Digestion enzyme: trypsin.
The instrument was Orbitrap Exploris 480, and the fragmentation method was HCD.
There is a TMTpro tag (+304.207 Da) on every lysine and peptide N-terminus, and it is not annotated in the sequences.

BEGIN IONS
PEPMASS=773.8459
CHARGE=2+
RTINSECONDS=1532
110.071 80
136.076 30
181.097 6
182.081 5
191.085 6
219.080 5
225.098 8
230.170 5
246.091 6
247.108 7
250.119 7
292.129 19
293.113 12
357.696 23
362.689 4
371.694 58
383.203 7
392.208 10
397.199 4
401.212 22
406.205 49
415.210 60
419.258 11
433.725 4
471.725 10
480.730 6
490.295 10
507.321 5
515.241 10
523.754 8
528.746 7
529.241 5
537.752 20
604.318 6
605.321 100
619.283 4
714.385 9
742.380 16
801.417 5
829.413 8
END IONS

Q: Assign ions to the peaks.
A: 182.081 -> y1, 419.258 -> b1, 490.295 -> b2, 605.321 -> b3, 742.380 -> b4, 829.413 -> b5, 415.210 -> b5++, 480.730 -> b6++, 537.752 -> b7++, 619.283 -> b8++, 292.129 -> y2-H2O, 293.113 -> y2-NH3, 406.205 -> b5-H2O++, 471.725 -> b6-H2O++, 528.746 -> b7-H2O++, 529.241 -> b7-NH3++, 714.385 -> a4, 801.417 -> a5, 191.085 -> internal SM-CO, 219.080 -> internal SM, 225.098 -> internal HS, 246.091 -> internal MN, 110.071 -> immonium H, 136.076 -> immonium Y

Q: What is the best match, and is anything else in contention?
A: NADHSMNYQY
P(correct): 99%
Alternatives: -